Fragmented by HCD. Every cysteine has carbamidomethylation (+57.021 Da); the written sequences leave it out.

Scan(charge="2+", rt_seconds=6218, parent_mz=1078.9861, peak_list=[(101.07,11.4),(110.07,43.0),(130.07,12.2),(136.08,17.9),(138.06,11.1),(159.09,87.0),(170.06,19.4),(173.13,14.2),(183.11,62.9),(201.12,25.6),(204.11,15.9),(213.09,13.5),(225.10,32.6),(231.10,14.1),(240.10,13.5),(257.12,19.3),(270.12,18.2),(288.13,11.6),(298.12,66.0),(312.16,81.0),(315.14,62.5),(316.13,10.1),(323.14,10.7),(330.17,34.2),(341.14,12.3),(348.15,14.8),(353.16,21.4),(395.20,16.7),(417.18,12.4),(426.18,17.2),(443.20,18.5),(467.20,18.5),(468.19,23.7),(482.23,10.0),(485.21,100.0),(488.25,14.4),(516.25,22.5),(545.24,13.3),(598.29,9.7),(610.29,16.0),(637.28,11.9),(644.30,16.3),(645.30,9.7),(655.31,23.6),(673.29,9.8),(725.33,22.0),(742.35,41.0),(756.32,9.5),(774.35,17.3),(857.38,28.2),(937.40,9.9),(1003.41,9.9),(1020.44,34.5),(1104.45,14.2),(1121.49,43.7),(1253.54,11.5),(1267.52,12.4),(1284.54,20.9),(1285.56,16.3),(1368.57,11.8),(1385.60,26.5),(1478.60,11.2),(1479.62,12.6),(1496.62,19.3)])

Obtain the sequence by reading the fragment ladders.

The precursor at m/z 1078.9861, charge 2+, has a neutral mass of 2155.958 Da.

With water plus a proton (19.018) as the starting point, the y ladder from the C-terminus reads:
y 348.15: +329.13 = unidentified residues
y 485.21: +137.06 = H
y 598.29: +113.08 = L/I
y 655.31: +57.02 = G
y 742.35: +87.04 = S
y 857.38: +115.03 = D
y 1020.44: +163.06 = Y
y 1121.49: +101.05 = T
y 1284.54: +163.05 = Y
y 1385.60: +101.06 = T
Gap from the last y ion to MH+: 771.36 = unidentified residues

The b-ion series, read from the N-terminus, with a start of 1.007 (one proton):
b2 201.12: +200.11 = a gap, perhaps L/I + S, or T + V
b3 330.17: +129.05 = E
b4 516.25: +186.08 = W
b5 644.30: +128.05 = Q

Across the two ladders, b 644.30 to the complement of y 1385.60: 128.07 = Q

These steps get as far as [200.11]EWQQTYTYDSGLH[329.13], leaving the gaps open. Leu and Ile weigh the same, so both are written L.

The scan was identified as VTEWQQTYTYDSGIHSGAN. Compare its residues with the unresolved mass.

200.11 Da is VT, whose residues add up to 200.116.
329.13 Da is SGAN, whose residues add up to 329.134.
Its calculated mass is 2155.945 Da, and the precursor gives 2155.958.

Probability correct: 0.99
Labelled peaks: imm. Q (101.07) | imm. H (110.07) | imm. Y (136.08) | imm. W (159.09) | a2 (173.13) | b2-H2O (183.11) | b2 (201.12) | int TE-H2O (213.09) | int HS (225.10) | int TE (231.10) | int QQ (257.12) | int EW-CO (288.13) | int EW-H2O (298.12) | b3-H2O (312.16) | int WQ (315.14) | int EW (316.13) | b3 (330.17) | y4 (348.15) | int HSGA (353.16) | int SGIH (395.20) | int TEW (417.18) | int WQQ (443.20) | y5-H2O (467.20) | y5-NH3 (468.19) | y5 (485.21) | a4 (488.25) | b4 (516.25) | int TEWQ (545.24) | y6 (598.29) | b5 (644.30) | y7 (655.31) | y8-NH3 (725.33) | y8 (742.35) | y9 (857.38) | y10-NH3 (1003.41) | y10 (1020.44) | y11 (1121.49) | y12-NH3 (1267.52) | y12 (1284.54) | y13-NH3 (1368.57) | y13 (1385.60) | y14-NH3 (1496.62)